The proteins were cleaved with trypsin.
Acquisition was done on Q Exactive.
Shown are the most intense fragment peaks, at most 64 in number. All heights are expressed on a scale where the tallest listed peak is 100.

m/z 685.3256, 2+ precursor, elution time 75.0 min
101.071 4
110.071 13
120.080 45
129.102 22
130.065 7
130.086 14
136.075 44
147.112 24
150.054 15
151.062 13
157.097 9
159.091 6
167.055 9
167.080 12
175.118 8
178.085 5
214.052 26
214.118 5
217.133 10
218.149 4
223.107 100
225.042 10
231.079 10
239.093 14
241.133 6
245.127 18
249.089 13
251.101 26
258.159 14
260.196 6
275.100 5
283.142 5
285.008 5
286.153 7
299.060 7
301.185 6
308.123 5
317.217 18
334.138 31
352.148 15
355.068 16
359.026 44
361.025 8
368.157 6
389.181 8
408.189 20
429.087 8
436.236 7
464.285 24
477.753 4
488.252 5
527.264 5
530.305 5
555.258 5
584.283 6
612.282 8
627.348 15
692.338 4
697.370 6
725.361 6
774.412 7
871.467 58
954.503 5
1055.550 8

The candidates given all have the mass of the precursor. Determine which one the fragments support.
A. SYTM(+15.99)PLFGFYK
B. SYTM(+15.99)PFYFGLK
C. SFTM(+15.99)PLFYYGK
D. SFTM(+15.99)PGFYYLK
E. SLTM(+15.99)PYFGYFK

SYTM(+15.99)PFYFGLK (B).

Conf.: 0.99
Peak identities: 120.080 F immonium, 129.102 y1-H2O, 130.086 y1-NH3, 136.075 Y immonium, 147.112 y1, 217.133 int PF-CO, 223.107 a2, 231.079 int TM(+15.99)-H2O, 245.127 int PF, 249.089 int TM(+15.99), 251.101 b2, 260.196 y2, 317.217 y3, 334.138 b3-H2O, 352.148 b3, 368.157 int YFG, 408.189 int PFY, 436.236 y7(2+), 464.285 y4, 555.258 int PFYF, 612.282 int PFYFG, 627.348 y5, 725.361 int PFYFGL, 774.412 y6, 871.467 y7, 954.503 y8-CH4SO, 1055.550 y9-CH4SO